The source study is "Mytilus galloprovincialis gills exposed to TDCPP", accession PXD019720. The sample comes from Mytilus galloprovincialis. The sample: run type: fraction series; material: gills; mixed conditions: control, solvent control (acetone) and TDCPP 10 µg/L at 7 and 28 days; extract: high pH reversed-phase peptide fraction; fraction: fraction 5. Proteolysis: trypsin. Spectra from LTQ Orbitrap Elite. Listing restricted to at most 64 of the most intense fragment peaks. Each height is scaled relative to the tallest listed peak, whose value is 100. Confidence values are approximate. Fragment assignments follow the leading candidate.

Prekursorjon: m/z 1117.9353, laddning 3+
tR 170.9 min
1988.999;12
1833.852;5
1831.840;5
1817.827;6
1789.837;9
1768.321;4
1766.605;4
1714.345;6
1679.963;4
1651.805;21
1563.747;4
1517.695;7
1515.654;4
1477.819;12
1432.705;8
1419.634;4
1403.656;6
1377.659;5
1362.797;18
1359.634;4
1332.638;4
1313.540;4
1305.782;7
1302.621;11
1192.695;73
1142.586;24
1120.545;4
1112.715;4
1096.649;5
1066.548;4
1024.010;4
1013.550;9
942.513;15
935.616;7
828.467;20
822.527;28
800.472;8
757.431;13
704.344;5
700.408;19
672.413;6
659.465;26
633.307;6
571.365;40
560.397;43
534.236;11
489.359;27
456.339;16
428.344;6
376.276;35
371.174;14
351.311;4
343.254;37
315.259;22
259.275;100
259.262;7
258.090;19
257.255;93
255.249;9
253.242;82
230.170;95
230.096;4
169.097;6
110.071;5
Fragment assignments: 230.10 -> int PC[Carbamidomethyl]-CO | 230.17 -> intact tag | 258.09 -> int PC[Carbamidomethyl] | 315.26 -> a1 | 343.25 -> b1 | 371.17 -> int LPC[Carbamidomethyl] | 376.28 -> y1 | 428.34 -> a2 | 456.34 -> b2 | 489.36 -> y2 | 534.24 -> int PC[Carbamidomethyl]IY | 560.40 -> y3 | 571.37 -> b3 | 633.31 -> int PC[Carbamidomethyl]IYV | 659.47 -> y4 | 672.41 -> a4 | 700.41 -> b4 | 704.34 -> int PC[Carbamidomethyl]IYVA | 757.43 -> b5 | 800.47 -> a6 | 822.53 -> y5 | 828.47 -> b6 | 935.62 -> y6 | 942.51 -> b7 | 1013.55 -> b8 | 1024.01 -> b15++ | 1142.59 -> b9 | 1192.70 -> y8 | 1302.62 -> b10 | 1305.78 -> y9 | 1362.80 -> y10 | 1403.66 -> b11 | 1477.82 -> y11 | 1517.70 -> b12
ID: [TMT6plex]-LIDEGANAEC[Carbamidomethyl]TNK[TMT6plex]DGLPC[Carbamidomethyl]IYVAIK[TMT6plex]
Conf.: very high
Other contenders: nothing close
PTMs: a TMT 6/10/11-plex tag on the N-terminus, carbamidomethylation on C10, a TMT 6/10/11-plex tag on K13, carbamidomethylation on C18 and a TMT 6/10/11-plex tag on K24; Chemical formula: C138[13C]12H246N33[15N]3O45S2; Monoisotopic mass: 3350.7823 Da; Error: +0.5 ppm; Bond coverage: 22 of 23; Taxon: Mytilus galloprovincialis; Residues the ladder does not order: P17-C18